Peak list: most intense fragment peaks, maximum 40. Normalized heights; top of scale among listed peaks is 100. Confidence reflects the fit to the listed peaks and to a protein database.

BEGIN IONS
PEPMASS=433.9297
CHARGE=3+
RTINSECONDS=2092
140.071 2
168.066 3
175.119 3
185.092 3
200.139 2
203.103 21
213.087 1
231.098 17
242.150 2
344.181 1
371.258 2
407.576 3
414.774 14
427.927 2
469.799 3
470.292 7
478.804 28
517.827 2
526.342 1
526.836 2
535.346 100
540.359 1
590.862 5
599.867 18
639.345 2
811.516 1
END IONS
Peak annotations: [(175.12, "y1 +R"), (371.26, "y6^2+"), (414.77, "y7^2+ +S"), (478.80, "y8^2+ +Q"), (535.35, "y9^2+ +L"), (599.87, "y10^2+ +E"), (231.10, "b2 +TE"), (344.18, "b3 +L"), (540.36, "y4-17"), (811.52, "y7-17"), (469.80, "y8-18^2+"), (470.29, "y8-17^2+"), (526.34, "y9-18^2+"), (526.84, "y9-17^2+"), (590.86, "y10-18^2+"), (213.09, "b2-18"), (203.10, "a2"), (427.93, "parent-18^3+"), (242.15, "internal-LQ")]
Interpretation: TELQSALLLRR 99%
Molecular formula: C56H102N18O17; Intensity explained: 93%; Precursor neutral mass: 1298.767 Da; Order not fixed by the main ion series: A6-R10

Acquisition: Precursor fragmentation: HCD. These are synthetic peptides, not a digest.